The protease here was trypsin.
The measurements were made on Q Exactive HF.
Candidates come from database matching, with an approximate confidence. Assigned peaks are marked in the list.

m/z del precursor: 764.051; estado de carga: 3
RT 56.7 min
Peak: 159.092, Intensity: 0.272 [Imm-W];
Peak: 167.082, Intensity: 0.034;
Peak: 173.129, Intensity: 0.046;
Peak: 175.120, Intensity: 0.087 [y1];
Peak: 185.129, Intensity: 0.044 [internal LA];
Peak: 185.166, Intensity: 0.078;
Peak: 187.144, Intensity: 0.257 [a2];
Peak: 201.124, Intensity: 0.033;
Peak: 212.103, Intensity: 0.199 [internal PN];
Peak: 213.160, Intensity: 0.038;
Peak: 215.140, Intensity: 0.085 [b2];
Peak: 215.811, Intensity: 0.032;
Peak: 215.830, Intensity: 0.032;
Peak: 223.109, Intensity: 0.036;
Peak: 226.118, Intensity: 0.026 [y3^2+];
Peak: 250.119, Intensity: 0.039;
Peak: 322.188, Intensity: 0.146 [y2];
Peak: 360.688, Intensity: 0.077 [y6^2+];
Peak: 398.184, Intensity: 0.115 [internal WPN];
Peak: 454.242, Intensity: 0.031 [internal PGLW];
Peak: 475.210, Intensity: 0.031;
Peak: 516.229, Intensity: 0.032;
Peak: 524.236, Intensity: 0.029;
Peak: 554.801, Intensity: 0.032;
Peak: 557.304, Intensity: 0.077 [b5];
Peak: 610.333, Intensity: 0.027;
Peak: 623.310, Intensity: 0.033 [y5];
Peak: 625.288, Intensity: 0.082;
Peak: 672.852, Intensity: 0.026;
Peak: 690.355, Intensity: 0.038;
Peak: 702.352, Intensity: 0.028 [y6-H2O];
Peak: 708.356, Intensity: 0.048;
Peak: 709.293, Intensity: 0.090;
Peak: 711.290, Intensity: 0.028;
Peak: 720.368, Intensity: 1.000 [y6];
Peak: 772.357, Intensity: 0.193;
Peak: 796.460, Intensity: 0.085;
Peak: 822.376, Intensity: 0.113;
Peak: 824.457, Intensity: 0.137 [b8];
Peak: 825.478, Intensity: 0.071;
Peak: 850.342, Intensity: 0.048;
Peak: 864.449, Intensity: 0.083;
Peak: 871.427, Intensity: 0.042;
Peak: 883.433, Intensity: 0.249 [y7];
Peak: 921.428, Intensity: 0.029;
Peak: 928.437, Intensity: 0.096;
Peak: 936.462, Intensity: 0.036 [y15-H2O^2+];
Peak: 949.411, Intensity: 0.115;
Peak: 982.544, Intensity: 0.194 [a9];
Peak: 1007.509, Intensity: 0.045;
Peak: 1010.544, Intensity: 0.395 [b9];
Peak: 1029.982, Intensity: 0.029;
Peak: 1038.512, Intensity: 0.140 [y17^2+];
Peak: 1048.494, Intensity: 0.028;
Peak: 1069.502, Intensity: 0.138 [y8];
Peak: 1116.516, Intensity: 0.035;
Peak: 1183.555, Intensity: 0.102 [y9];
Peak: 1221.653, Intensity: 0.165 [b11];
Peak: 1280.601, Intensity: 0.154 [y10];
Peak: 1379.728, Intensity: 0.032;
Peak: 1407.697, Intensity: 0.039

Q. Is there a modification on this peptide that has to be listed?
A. Modifications to report: none.

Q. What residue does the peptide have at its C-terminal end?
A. R = arginine.

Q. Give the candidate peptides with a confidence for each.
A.
#1 TLADRPGLWPNWYPTAEFR	almost certain

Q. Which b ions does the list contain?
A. b2, b5, b8, b9 and b11.

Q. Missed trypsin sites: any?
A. Missed cleavages: none.

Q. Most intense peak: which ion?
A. You are looking at y6 at m/z 720.368, which corresponds to the last 6 residues (PTAEFR), charge 1+.

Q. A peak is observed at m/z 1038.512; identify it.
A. The peak at m/z 1038.512 is the ion y17^2+, which here means the last 17 residues (ADRPGLWPNWYPTAEFR), charge 2+.